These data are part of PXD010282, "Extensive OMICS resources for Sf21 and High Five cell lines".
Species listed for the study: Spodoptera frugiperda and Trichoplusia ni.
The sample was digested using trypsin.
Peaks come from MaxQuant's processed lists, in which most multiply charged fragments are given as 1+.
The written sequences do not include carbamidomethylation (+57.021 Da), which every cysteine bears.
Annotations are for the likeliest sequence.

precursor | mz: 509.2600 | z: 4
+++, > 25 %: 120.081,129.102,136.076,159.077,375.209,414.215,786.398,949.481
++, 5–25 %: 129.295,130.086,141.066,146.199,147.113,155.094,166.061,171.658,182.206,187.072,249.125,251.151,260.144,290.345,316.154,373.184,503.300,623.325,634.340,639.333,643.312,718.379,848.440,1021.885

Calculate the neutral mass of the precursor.
By the relation M = (m/z − 1.00728) × 4, M is 2033.011 Da.

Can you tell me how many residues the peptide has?
The peptide is 17 residues long.

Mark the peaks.
* 120.08 = imm F
* 129.10 = y1-H2O
* 130.09 = y1-NH3
* 136.08 = imm Y
* 147.11 = y1
* 159.08 = a2
* 187.07 = b2
* 251.15 = internal-IH
* 260.14 = y2-H2O
* 373.18 = internal-PQF
* 375.21 = y3
* 414.22 = internal-YIH
* 503.30 = y4
* 634.34 = y5
* 786.40 = y13^2
* 848.44 = y7
* 949.48 = y8

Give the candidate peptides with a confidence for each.
DAYIHPQFITDVMKPMK (high)